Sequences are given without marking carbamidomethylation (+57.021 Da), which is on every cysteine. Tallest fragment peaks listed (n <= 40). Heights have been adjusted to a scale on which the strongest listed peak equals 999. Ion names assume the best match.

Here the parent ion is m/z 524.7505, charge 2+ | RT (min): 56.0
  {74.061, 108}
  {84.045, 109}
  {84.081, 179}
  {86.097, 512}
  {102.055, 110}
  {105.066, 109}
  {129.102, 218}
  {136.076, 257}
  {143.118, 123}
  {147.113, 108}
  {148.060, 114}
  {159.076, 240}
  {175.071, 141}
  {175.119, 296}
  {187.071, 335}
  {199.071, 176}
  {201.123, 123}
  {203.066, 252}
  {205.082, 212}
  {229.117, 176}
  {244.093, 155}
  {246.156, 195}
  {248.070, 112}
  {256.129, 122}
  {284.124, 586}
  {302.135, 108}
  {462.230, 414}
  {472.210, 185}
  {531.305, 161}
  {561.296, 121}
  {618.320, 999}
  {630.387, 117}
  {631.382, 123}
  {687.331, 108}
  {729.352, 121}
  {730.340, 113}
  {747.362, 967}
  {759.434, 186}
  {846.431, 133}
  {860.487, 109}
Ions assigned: 175.119 [y1]; 246.156 [y2]; 462.230 [y4]; 561.296 [y5]; 618.320 [y6]; 747.362 [y7]; 846.431 [y8]; 203.066 [b2]; 302.135 [b3]; 729.352 [y7-H2O]; 730.340 [y7-NH3]; 284.124 [b3-H2O]; 175.071 [a2]; 159.076 [internal EG-CO]; 187.071 [internal EG]; 201.123 [internal VE-CO]; 229.117 [internal VE]; 84.045 [imm E-H2O]; 102.055 [imm E]
First choice: DSVEGVSEAR
Confidence in the match: 99%
Modified residues: none
Elemental formula: C41H69N13O19
Theoretical neutral mass: 1047.4833 Da
Precursor mass error: +3.0 ppm
Intensity explained: 61%
Cleavages seen: 7 of 9
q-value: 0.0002
Precursor neutral mass: 1047.486 Da

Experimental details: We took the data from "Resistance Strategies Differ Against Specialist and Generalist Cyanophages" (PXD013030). Sample details: organism: Synechococcus; treatment: uninfected. The digestion used trypsin. Precursors were fragmented using HCD; instrument: Q Exactive.